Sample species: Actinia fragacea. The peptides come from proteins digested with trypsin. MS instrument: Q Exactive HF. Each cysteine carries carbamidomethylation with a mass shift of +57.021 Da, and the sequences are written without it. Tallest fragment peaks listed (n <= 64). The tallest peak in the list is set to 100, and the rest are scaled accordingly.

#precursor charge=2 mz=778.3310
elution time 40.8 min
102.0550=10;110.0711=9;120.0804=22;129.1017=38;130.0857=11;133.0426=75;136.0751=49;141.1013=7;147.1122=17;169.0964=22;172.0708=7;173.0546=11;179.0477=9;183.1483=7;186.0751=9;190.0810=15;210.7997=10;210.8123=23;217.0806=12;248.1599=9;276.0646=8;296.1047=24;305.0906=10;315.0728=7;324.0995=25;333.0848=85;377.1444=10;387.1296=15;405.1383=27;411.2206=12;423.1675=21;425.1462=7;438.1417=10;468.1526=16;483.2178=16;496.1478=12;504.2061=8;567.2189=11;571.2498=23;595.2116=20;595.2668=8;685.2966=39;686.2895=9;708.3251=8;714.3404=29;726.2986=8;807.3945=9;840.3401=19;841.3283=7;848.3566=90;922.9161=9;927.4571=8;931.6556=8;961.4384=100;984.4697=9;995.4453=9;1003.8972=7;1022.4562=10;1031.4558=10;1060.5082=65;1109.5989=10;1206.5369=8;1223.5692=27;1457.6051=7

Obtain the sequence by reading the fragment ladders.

Precursor m/z 778.3310, charge 2+, neutral mass 1554.647 Da.

Starting from water plus a proton (19.018), the y series reads from the C-terminus:
y1 147.1122: +128.0944 = K
y2 248.1599: +101.0477 = T
y3 411.2206: +163.0607 = Y
y4 571.2498: +160.0292 = C(+57.02)
y5 685.2966: +114.0468 = N
y6 848.3566: +163.0600 = Y
y7 961.4384: +113.0818 = L/I
y8 1060.5082: +99.0698 = V
y9 1223.5692: +163.0610 = Y
Delta mass, final y ion to intact peptide (MH+): 332.09 = a gap of unknown composition

Here is the b series, read from the N-terminus and starting from a proton (1.007):
b2 173.0546: +172.0473 = possibly D + G (order not shown)
b3 333.0848: +160.0302 = C(+57.02)
b4 496.1478: +163.0630 = Y
b5 595.2116: +99.0638 = V

The steps fix (172.0473 Da)CYVLYNCYTK, where a mass stands for residues that they leave open. Each L may be isoleucine.

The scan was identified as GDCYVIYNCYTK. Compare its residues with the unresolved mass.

172.0473 Da is GD, whose residues add up to 172.048.
Its calculated mass is 1554.648 Da, and the precursor gives 1554.647.

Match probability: 0.99
Fragment ions: 129.10 is y1-H2O; 130.09 is y1-NH3; 133.04 is C(cam) immonium; 136.08 is Y immonium; 147.11 is y1; 173.05 is b2; 248.16 is y2; 276.06 is internal DC; 296.10 is internal CY-CO; 305.09 is a3; 315.07 is b3-H2O; 324.10 is internal CY; 333.08 is b3; 411.22 is y3; 423.17 is internal CYV; 425.15 is internal CYT; 438.14 is internal YNC; 468.15 is a4; 496.15 is b4; 567.22 is a5; 571.25 is y4; 595.21 is b5; 685.30 is y5; 848.36 is y6; 961.44 is y7; 1060.51 is y8; 1206.54 is y9-NH3; 1223.57 is y9